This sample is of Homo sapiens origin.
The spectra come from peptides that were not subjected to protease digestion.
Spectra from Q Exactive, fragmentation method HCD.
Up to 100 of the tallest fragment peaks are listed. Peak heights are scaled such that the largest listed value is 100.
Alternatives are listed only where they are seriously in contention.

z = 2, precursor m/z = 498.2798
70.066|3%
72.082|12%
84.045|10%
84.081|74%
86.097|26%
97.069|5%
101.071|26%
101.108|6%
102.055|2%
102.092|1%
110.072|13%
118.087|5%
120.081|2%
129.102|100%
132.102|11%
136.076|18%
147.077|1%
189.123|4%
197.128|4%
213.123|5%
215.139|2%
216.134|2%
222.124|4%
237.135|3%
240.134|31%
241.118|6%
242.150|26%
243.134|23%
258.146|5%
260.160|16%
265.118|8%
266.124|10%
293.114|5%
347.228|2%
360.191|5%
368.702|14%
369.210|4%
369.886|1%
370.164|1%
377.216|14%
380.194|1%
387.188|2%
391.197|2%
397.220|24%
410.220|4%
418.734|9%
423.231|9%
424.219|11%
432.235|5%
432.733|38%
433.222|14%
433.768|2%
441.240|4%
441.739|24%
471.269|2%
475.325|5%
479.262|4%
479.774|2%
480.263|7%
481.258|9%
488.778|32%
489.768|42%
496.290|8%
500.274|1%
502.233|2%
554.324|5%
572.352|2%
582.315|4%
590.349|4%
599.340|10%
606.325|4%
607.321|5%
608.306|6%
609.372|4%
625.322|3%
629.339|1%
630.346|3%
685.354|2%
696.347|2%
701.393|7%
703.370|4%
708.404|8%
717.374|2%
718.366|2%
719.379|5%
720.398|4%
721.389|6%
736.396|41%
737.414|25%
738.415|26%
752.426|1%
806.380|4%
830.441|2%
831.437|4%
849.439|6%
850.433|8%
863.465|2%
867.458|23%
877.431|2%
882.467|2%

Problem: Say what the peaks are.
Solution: 132.102: y1, 260.160: y2, 397.220: y3, 496.290: y4, 609.372: y5, 738.415: y6, 867.458: y7, 258.146: b2, 387.188: b3, 500.274: b4, 599.340: b5, 736.396: b6, 368.702: b6 2+, 432.733: b7 2+, 242.150: y2-H2O, 243.134: y2-NH3, 380.194: y3-NH3, 479.262: y4-NH3, 720.398: y6-H2O, 721.389: y6-NH3, 849.439: y7-H2O, 850.433: y7-NH3, 240.134: b2-H2O, 241.118: b2-NH3, 370.164: b3-NH3, 582.315: b5-NH3, 719.379: b6-NH3, 360.191: b6-NH3 2+, 424.219: b7-NH3 2+, 101.108: a1, 708.404: a6, 489.768: precursor-NH3 2+, 237.135: internal-VH, 266.124: internal-HQ, 72.082: Imm-V, 84.045: Imm-E-H2O, 84.081: Imm-K-NH3, 86.097: Imm-L/I, 101.071: Imm-Q, 102.055: Imm-E, 110.072: Imm-H

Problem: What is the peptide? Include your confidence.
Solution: KEEIVHQL (very high, 99%)